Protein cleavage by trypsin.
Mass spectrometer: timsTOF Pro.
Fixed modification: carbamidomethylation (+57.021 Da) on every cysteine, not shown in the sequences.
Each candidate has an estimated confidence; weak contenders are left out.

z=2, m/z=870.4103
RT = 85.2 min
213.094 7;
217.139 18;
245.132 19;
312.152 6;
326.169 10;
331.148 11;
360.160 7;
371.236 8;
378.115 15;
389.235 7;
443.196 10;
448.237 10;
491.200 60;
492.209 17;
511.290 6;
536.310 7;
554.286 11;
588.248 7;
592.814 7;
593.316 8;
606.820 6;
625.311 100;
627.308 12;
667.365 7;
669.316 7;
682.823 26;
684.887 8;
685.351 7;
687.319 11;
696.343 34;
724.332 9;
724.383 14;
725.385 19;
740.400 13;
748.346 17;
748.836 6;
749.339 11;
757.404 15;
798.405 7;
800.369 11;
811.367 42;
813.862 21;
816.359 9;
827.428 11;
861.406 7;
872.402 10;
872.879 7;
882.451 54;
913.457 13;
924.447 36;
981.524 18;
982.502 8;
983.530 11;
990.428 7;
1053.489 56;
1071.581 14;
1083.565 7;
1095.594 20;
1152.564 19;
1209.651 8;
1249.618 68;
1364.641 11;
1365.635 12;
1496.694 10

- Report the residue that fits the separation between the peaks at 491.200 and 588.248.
  Here the gap is 97.048, a match for proline (P) with its residue mass of 97.053.

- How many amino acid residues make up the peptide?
  A total of 14 residues.

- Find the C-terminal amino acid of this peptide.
  Lysine, i.e. K.

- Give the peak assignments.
  a2	217.139
b2	245.132
internal PVE	326.169
y3-H2O	371.236
internal MMD	378.115
y3	389.235
internal MDPV	443.196
b4	491.200
y4	536.310
internal PVELD	554.286
b5	588.248
y10++	625.311
b6-H2O	669.316
y11++	682.823
b6	687.319
y5	696.343
y12++	748.346
y6	811.367
y13++	813.862
b7	816.359
parent-H2O++	861.406
y7	924.447
y8	1053.489
y9	1152.564
y10	1249.618
y11	1364.641
y11 M+1	1365.635

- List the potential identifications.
  - LMMDPVELDCFELK - very high, 99%

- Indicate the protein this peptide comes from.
  Annexin (XAT740_LOCUS33106, A0A815JMA4, Adineta ricciae), residues 819 to 832 (not unique: other genes encoding it, 8).

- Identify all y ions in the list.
  y3, y4, y5, y6, y7, y8, y9, y10, y11, y12 and y13.

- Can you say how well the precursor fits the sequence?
  The calculated m/z equals 870.4063; accordingly, the error equals +4.6 ppm.

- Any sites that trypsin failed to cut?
  There are none.